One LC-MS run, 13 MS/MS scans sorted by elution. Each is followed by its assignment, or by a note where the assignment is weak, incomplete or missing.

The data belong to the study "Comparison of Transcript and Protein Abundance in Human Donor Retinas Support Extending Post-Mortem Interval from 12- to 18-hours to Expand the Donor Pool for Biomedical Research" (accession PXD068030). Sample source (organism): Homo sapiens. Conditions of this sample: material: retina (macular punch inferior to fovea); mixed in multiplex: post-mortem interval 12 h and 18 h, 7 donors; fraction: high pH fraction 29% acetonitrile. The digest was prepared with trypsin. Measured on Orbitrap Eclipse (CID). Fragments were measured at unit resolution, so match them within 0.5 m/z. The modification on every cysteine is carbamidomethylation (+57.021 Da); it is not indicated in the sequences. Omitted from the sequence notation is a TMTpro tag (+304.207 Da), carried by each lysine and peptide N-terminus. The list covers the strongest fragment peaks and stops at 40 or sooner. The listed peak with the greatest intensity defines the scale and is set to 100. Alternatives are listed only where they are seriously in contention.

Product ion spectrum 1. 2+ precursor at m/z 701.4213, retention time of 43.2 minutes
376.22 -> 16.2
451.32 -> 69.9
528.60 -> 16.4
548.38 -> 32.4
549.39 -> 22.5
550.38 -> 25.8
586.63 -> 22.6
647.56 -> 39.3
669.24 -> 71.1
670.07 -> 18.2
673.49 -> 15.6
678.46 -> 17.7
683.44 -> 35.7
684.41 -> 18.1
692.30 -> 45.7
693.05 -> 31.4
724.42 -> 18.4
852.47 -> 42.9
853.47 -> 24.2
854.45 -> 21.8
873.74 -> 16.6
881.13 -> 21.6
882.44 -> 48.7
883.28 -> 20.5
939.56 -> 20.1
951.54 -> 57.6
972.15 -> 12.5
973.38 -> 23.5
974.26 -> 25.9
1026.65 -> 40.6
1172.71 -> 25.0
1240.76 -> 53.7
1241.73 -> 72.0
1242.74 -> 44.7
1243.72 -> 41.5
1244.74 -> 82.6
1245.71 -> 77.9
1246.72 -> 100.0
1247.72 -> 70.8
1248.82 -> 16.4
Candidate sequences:
* ASGGFQVK (high)
Precursor error: +0.5 ppm | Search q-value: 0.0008 | Observed mass: 1400.828 Da
Fragment assignments:
451.32 y1
550.38 y2
678.46 y3
882.44 y5
939.56 y6
1026.65 y7
376.22 b1
724.42 b5
852.47 b6
951.54 b7
692.30 p-H2O^2
853.47 b6+i
883.28 y5+i

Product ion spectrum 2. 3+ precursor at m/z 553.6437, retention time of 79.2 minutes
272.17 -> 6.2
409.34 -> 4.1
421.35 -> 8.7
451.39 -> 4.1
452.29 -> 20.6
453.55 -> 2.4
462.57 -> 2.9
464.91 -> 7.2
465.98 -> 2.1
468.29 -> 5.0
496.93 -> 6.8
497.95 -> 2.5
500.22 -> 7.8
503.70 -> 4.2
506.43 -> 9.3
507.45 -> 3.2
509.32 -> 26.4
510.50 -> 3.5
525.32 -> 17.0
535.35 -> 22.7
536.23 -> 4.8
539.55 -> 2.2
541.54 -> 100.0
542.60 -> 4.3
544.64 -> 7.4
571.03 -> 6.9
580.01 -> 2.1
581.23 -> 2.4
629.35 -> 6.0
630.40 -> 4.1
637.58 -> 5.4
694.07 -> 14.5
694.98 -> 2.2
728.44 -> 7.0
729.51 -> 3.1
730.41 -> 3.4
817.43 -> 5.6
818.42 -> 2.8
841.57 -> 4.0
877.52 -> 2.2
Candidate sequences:
* IYFLSTEDLPR as its M+1 isotope (fairly high)
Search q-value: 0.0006 | Observed mass: 1657.909 Da (M+1 peak)
Fragment assignments:
272.17 y2
500.22 y4
629.35 y5
730.41 y6
817.43 y7
409.34 y7^2
728.44 b3
841.57 b4
421.35 b4^2
464.91 b5^2
694.07 b9^2
506.43 b6-H2O^2
729.51 b3+i
818.42 y7+i

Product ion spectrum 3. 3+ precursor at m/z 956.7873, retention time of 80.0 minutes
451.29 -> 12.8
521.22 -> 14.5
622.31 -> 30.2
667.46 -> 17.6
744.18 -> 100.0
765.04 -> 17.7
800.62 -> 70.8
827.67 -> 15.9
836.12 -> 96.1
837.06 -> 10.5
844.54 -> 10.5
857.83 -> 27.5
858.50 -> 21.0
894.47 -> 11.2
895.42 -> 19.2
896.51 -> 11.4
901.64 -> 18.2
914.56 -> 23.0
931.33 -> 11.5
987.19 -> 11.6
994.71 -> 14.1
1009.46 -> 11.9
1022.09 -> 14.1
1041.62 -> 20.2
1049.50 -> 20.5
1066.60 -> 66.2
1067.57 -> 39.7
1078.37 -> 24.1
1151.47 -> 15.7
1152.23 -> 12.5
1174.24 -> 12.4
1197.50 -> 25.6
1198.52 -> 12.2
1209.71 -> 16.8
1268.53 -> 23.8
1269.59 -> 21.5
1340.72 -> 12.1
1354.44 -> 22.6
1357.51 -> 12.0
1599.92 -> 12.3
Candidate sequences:
* LGLGQASDYNYLAMGNCITCEGR as its M+1 isotope (fairly high)
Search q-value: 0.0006 | Observed mass: 2867.340 Da (M+1 peak)
Fragment assignments:
521.22 y4
622.31 y5
895.42 y7
1009.46 y8
1066.60 y9
1197.50 y10
1268.53 y11
844.54 b6
1209.71 b9
744.18 b11^2
1599.92 b12
800.62 b12^2
836.12 b13^2
901.64 b14^2
987.19 b16^2
1174.24 b19^2
1049.50 y9-NH3
914.56 b7-NH3
896.51 y7+i
1067.57 y9+i
1198.52 y10+i
1269.59 y11+i

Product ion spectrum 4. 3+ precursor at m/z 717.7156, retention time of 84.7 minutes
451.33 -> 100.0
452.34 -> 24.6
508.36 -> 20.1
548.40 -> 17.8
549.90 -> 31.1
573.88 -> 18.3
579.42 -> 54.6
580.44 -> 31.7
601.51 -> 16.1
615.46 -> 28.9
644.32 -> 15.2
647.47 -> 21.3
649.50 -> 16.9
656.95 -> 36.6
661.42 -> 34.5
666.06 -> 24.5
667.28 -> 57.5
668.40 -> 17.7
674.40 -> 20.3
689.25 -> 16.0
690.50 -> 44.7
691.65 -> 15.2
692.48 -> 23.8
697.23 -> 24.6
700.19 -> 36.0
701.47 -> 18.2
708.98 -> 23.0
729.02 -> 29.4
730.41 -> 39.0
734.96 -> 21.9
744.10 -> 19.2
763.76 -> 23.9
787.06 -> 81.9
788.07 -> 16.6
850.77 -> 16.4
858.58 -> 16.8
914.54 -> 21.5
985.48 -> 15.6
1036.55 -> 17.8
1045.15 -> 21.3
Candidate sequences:
* FMATN[+0.9840]DLMTELQK (medium)
Observed mass: 2150.125 Da
Fragment assignments:
451.33 y1
579.42 y2
692.48 y3
985.48 b6
549.90 b7^2
615.46 b8^2
666.06 b9^2
730.41 b10^2
787.06 b11^2
674.40 y3-H2O
656.95 b9-H2O^2
850.77 y12^2 or b12^2

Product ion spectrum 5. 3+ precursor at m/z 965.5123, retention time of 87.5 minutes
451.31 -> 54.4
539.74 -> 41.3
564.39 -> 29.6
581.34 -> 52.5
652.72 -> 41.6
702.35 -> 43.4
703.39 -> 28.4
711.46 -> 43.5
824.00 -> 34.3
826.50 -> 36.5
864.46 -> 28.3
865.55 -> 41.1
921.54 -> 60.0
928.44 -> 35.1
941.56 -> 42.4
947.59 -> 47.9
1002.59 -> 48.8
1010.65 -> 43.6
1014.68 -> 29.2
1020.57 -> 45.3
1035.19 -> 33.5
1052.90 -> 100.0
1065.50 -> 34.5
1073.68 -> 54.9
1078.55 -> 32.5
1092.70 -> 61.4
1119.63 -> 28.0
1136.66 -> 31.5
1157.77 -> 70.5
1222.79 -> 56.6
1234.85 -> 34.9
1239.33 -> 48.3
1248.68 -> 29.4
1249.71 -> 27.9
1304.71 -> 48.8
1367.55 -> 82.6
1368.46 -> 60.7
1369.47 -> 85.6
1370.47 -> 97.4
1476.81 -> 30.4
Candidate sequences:
* LYPWGVVEVENPEHN[+0.9840]DFLK (high)
Precursor error: +0.1 ppm | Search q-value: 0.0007 | Observed mass: 2893.515 Da
Fragment assignments:
451.31 y1
564.39 y2
711.46 y3
826.50 y4
941.56 y5
1078.55 y6
1304.71 y8
824.00 y11^2
1157.77 y17^2
1239.33 y18^2
581.34 b2
864.46 b4
921.54 b5
1020.57 b6
1119.63 b7
1248.68 b8
1476.81 b10
1035.19 b15^2
1092.70 b16^2
1222.79 b18^2
1002.59 b6-H2O
1249.71 b8+i

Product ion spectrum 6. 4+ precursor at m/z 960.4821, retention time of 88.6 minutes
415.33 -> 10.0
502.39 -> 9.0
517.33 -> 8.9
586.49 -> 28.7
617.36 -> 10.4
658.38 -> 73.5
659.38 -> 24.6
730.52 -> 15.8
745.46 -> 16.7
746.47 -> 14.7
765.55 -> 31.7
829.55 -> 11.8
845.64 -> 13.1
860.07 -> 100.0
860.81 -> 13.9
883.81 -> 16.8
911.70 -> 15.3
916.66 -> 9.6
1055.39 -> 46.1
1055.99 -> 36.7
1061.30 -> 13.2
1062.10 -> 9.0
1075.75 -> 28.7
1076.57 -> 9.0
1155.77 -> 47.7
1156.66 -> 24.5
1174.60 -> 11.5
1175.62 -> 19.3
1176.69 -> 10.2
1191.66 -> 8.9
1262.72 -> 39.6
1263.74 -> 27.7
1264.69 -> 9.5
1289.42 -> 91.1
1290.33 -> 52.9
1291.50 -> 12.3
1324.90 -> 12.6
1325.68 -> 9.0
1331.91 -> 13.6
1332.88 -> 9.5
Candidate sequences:
* ALGALVDSCAPGLCPDWDSWDASKPVTN[+0.9840]AR (medium)
Observed mass: 3837.899 Da
Fragment assignments:
658.38 y6
1075.75 y16^2
1155.77 y17^2
1289.42 y20^2
860.07 y20^3
1324.90 y21^2
883.81 y21^3
617.36 b4
730.52 b5
829.55 b6
1191.66 b9
1262.72 b10
765.55 b13^2
845.64 b14^2
1331.91 b22^2
916.66 a7
659.38 y6+i
1263.74 b10+i

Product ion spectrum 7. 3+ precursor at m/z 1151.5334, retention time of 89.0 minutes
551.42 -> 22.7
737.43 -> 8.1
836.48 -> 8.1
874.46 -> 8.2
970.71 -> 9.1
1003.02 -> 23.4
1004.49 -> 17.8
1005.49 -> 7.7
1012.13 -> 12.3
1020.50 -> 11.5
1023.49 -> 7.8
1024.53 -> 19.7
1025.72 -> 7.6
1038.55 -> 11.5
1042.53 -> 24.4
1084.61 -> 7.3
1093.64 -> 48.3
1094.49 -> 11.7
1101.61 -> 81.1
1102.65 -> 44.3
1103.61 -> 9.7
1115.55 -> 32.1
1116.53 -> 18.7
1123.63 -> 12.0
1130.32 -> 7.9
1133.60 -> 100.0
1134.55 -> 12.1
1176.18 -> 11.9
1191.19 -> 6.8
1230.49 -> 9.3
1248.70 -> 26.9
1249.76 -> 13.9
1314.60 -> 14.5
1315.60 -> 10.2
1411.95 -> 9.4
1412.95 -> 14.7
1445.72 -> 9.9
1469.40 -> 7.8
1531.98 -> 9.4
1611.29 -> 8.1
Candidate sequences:
* NWCEEQYSGGCYTTYFPPGILTQYGR as its M+1 isotope (fairly high)
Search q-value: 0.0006 | Observed mass: 3451.578 Da (M+1 peak)
Fragment assignments:
737.43 y6
1004.49 y9
1101.61 y10
551.42 y10^2
1248.70 y11
1411.95 y12
1023.49 b5
1314.60 b7
970.71 b13^2
1176.18 b16^2
1084.61 y10-NH3
1133.60 b6-H2O
1012.13 b14-H2O^2
1093.64 b15-H2O^2
1134.55 b6-H2O+i
1249.76 y11+i
1315.60 b7+i

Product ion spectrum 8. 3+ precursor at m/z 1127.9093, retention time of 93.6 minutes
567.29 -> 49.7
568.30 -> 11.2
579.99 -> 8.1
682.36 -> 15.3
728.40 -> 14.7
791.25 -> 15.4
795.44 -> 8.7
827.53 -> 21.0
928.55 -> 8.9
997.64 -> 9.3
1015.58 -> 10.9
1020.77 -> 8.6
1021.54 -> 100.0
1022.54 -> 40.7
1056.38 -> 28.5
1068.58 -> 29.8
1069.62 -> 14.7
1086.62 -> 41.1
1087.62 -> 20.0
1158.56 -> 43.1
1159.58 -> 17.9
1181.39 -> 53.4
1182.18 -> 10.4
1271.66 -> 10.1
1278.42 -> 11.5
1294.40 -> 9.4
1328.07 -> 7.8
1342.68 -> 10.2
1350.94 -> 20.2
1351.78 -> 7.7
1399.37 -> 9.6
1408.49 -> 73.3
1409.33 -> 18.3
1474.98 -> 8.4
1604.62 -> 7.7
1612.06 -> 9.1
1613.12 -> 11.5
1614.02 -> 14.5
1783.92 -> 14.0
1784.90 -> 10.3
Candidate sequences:
* EFFVTSAPWSVIDQQAIHPELN[+0.9840]GATYR (high)
Precursor error: +1.7 ppm | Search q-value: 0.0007 | Observed mass: 3380.706 Da
Fragment assignments:
567.29 y5
682.36 y6
795.44 y7
1021.54 y9
1158.56 y10
579.99 y10^2
1271.66 y11
1342.68 y12
1278.42 y23^2
1328.07 y24^2
1474.98 y26^2
728.40 b3
827.53 b4
928.55 b5
1015.58 b6
1086.62 b7
1783.92 b13
1020.77 b15^2
1056.38 b16^2
1181.39 b18^2
1294.40 b20^2
1350.94 b21^2
1408.49 b22^2
1604.62 b26^2
997.64 b6-H2O
1068.58 b7-H2O
1399.37 b22-H2O^2
568.30 y5+i
1022.54 y9+i
1069.62 b7-H2O+i
1087.62 b7+i
1159.58 y10+i
1784.90 b13+i

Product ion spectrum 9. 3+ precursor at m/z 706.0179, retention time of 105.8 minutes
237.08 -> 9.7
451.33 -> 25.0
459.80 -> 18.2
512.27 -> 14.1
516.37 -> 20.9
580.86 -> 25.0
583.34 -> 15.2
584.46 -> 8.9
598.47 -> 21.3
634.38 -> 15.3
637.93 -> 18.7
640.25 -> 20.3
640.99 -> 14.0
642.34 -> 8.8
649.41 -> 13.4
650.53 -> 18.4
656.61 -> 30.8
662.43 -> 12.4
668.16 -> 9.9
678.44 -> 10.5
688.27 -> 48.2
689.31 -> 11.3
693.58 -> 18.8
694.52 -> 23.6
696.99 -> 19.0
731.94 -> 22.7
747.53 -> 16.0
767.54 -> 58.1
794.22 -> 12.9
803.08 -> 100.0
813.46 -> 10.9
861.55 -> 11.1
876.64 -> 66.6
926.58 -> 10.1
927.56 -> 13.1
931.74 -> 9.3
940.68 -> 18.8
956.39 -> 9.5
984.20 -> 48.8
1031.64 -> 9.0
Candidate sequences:
* ETVINGLENMGAAFQSM (fairly high)
Precursor error: +0.8 ppm | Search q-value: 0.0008 | Observed mass: 2115.032 Da
Fragment assignments:
237.08 y2
512.27 y4
583.34 y5
956.39 y9
634.38 b3
747.53 b4
861.55 b5
1031.64 b7
580.86 b8^2
637.93 b9^2
731.94 b11^2
767.54 b12^2
803.08 b13^2
876.64 b14^2
940.68 b15^2
984.20 b16^2
794.22 b13-H2O^2
931.74 b15-H2O^2

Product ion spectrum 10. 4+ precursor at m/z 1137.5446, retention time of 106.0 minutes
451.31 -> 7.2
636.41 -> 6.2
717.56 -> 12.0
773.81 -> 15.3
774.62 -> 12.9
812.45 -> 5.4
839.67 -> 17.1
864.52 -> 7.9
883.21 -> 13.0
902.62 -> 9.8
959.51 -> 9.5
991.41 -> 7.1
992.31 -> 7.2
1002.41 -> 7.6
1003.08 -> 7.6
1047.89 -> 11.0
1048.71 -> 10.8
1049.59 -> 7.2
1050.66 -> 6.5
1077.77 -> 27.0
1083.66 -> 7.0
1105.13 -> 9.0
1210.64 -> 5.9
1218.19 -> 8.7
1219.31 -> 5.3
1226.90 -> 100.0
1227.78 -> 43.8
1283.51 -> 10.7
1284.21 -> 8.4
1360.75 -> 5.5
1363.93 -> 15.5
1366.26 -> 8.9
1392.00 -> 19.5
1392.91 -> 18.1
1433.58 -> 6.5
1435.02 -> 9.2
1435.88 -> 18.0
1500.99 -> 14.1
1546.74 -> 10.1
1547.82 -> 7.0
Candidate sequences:
* YSEQFSSNDAIMSGCLPSNPWITDDTQFWDLNAK as its M+1 isotope (fairly high)
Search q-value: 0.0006 | Observed mass: 4546.149 Da (M+1 peak)
Fragment assignments:
451.31 y1
636.41 y3
864.52 y5
1077.77 y15^2
1226.90 y18^2
1283.51 y19^2
1392.00 y21^2
1435.02 y22^2
1500.99 y23^2
812.45 b4
959.51 b5
1433.58 b10
717.56 b10^2
1546.74 b11
839.67 b12^2
883.21 b13^2
991.41 b15^2
1547.82 b11+i

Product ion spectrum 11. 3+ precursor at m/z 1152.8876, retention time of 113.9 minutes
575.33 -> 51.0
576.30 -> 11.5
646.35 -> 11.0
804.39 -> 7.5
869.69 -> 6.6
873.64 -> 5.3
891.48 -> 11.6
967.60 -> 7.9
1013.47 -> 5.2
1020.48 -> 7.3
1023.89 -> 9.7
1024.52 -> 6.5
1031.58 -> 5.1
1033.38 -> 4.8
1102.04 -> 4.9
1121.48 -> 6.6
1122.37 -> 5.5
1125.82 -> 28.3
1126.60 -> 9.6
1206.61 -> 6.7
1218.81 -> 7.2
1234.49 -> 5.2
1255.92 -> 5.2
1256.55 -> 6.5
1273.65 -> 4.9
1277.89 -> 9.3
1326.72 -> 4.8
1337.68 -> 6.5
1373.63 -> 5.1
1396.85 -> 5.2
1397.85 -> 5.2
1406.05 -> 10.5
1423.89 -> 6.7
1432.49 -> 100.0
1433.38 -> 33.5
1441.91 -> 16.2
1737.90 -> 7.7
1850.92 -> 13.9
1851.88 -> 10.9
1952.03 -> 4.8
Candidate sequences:
* NAENMYYFSELALTLNAWESGTAPTDSR as its M+1 isotope (fairly high)
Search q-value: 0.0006 | Observed mass: 3455.641 Da (M+1 peak)
Fragment assignments:
575.33 y5
646.35 y6
804.39 y8
891.48 y9
1020.48 y10
1206.61 y11
1337.68 b8
1737.90 b12
1850.92 b13
1952.03 b14
1125.82 b17^2
1218.81 b18^2
1326.72 b20^2
1406.05 b22^2
1373.63 y13-H2O
967.60 b14-H2O^2
1023.89 b15-H2O^2
1432.49 b23-H2O^2
576.30 y5+i
1851.88 b13+i

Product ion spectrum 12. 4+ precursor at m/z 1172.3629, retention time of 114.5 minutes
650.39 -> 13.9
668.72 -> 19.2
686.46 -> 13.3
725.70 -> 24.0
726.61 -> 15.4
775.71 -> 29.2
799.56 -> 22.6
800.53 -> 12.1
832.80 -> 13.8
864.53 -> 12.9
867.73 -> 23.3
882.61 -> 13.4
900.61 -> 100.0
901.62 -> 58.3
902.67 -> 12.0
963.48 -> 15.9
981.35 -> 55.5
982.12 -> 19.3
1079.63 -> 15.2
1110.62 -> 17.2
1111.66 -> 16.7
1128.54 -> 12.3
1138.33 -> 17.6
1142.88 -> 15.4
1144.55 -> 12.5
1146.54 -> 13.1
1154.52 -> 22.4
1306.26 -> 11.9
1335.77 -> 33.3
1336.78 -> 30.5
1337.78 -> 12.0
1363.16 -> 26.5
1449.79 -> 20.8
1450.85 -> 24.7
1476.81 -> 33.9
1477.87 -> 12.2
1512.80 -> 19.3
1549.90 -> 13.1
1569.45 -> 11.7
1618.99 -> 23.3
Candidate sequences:
* GQPVLTPPDQLVIANIDQSDFEGFSYVNPQFVHPILQSAV as its M+2 isotope (low)
* GQPVLTPPDQLVIAN[+0.9840]IDQSDFEGFSYVNPQFVHPILQSAV as its M+1 isotope (very low)
* GQPVLTPPDQLVIANIDQ[+0.9840]SDFEGFSYVNPQFVHPILQSAV as its M+1 isotope (very low)
Observed mass: 4685.422 Da (M+2 peak)
Fragment assignments (first sequence):
864.53 y8
963.48 y9
1110.62 y10
1335.77 y12
1449.79 y13
686.46 b4
799.56 b5
900.61 b6
1450.85 b11
1549.90 b12
867.73 b14^2
981.35 b16^2
882.61 b6-H2O
800.53 b5+i
901.62 b6+i
1336.78 y12+i

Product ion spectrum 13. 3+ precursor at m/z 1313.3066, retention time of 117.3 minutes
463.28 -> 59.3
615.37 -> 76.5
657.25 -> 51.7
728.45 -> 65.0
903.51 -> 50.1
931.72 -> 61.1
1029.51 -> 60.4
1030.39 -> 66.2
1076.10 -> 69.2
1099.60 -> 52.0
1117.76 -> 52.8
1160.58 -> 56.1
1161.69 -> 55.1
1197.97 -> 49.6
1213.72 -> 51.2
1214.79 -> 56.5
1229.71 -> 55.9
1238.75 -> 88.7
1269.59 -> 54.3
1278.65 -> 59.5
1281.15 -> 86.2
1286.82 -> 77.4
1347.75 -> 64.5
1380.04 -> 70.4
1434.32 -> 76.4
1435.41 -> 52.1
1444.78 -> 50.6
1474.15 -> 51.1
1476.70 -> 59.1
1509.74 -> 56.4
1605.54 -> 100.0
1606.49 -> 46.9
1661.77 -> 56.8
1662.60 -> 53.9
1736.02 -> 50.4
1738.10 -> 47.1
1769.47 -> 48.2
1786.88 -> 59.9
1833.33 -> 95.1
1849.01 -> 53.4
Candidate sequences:
* GTPPDMPVFTEQMIQQEQLDSVMDWLTNQPR as its M+2 isotope (medium)
* GTPPDMPVFTEQMIQ[+0.9840]QEQLDSVMDWLTNQPR as its M+1 isotope (very low)
* GTPPDMPVFTEQMIQQ[+0.9840]EQLDSVMDWLTNQPR as its M+1 isotope (very low)
Observed mass: 3936.898 Da (M+2 peak)
Fragment assignments (first sequence):
615.37 y5
728.45 y6
1029.51 y8
1160.58 y9
463.28 b2
903.51 b6
1099.60 b8
1347.75 b10
1476.70 b11
1849.01 b14
1117.76 b17^2
1661.77 b26^2
1833.33 b29^2